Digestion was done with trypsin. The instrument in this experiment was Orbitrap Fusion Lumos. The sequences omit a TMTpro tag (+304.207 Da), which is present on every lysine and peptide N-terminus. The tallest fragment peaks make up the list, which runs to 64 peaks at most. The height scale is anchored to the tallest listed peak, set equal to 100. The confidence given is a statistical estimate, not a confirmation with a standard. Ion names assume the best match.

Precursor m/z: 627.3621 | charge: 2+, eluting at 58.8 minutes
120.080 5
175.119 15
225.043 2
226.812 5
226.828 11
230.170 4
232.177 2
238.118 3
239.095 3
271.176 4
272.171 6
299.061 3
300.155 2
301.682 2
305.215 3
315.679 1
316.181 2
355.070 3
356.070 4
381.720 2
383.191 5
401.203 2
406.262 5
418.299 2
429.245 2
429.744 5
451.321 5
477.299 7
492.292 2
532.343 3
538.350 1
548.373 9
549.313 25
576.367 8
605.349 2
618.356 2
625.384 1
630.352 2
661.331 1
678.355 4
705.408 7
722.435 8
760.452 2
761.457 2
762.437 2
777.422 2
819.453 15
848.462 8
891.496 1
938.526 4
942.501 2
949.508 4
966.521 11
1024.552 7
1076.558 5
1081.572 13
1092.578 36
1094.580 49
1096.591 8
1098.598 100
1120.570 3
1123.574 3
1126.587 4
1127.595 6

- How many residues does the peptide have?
  The peptide has 9 residues.

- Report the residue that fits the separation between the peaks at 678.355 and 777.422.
  The gap comes to 99.067. The residue that fits is valine (V), residue mass 99.068.

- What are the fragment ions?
  175.12 (y1 +R); 492.29 (y4 +GFL); 549.31 (y5 +G); 678.36 (y6 +E); 777.42 (y7 +V); 848.46 (y8 +A); 406.26 (b1 +T); 477.30 (b2 +A); 576.37 (b3 +V); 705.41 (b4 +E); 762.44 (b5 +G); 819.45 (b6 +G); 966.52 (b7 +F); 271.18 (y2-NH3); 661.33 (y6-NH3); 548.37 (a3); 938.53 (a7); 618.36 (p-H2O^2); 300.16 (int(AVE)); 120.08 (imm. F); 305.22 (cleaved tag)

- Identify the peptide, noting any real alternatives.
  TAVEGGFLR
P(correct): 99%

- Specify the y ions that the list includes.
  y1, y4, y5, y6, y7 and y8.

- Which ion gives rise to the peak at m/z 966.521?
  m/z 966.521 is due to b7, that is, the first 7 residues (TAVEGGF), charge 1+.

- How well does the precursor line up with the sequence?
  Theoretical m/z 627.3623; mass error -0.3 ppm.

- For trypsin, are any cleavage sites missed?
  There are none.